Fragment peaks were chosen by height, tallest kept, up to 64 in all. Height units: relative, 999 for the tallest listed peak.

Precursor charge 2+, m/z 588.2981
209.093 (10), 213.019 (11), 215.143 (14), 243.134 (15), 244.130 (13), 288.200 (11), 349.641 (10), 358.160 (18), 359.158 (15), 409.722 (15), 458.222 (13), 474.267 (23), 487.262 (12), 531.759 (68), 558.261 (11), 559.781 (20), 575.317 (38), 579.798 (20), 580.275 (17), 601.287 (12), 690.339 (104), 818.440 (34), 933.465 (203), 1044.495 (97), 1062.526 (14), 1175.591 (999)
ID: IEDKDTGELR (prob. 99%)
Elemental formula: C48H82N14O20; Calculated mass: 1174.5830 Da; Backbone bonds with an ion: 7 of 9; From protein: Large ribosomal subunit protein bL32 (rpmF, B8GW65); Location: 28-37; Observed mass: 1174.582 Da; Termini: one end was not made by the enzyme
Matched peaks: [(1175.591, "parent"), (933.465, "y8"), (690.339, "y6"), (1044.495, "y9-18"), (531.759, "y9^2+"), (575.317, "y5"), (818.440, "y7"), (474.267, "y4"), (358.160, "b3"), (243.134, "b2"), (359.158, "internal-DKD"), (409.722, "y7^2+"), (215.143, "a2"), (1062.526, "y9"), (458.222, "y8-18^2+"), (601.287, "b5"), (288.200, "y2")]

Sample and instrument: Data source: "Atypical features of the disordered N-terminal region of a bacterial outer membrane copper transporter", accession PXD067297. The sample material stems from Caulobacter vibrioides NA1000. Recorded for this sample: strain: NA1000; medium: PYE. The digesting enzyme was trypsin. For these measurements the instrument was timsTOF Pro.